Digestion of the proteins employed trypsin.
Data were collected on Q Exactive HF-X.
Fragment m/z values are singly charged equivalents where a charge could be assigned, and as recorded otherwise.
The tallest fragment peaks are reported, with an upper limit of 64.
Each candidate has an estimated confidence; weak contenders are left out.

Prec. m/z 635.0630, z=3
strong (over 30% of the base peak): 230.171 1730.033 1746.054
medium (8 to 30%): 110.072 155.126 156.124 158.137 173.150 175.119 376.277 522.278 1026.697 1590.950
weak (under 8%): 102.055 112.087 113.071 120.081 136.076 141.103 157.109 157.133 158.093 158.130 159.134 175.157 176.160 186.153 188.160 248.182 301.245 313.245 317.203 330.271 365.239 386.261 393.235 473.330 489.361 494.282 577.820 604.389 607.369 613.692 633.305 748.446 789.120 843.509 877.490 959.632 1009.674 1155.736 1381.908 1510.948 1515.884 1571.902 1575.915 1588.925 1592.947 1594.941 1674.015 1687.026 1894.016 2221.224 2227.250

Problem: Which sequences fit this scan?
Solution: [TMT6plex]-YELLEHK[TMT6plex]K[TMT6plex]R - 0.99

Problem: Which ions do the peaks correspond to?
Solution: 175.119 is y1, 1026.697 is y4, 1155.736 is y5, 1381.908 is y7, 1510.948 is y8, 393.235 is b1, 522.278 is b2, 748.446 is b4, 877.490 is b5, 157.109 is y1-H2O, 158.093 is y1-NH3, 1009.674 is y4-NH3, 365.239 is a1, 494.282 is a2, 607.369 is a3, 102.055 is immonium E, 110.072 is immonium H, 112.087 is immonium R-NH3, 136.076 is immonium Y, 230.171 is tag ion

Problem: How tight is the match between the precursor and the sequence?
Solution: Computed m/z 635.0626, giving +0.6 ppm error.

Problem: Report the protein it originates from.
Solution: Tyrosine-protein kinase BAZ1B (BAZ1B, Q9UIG0), residues 526 to 534.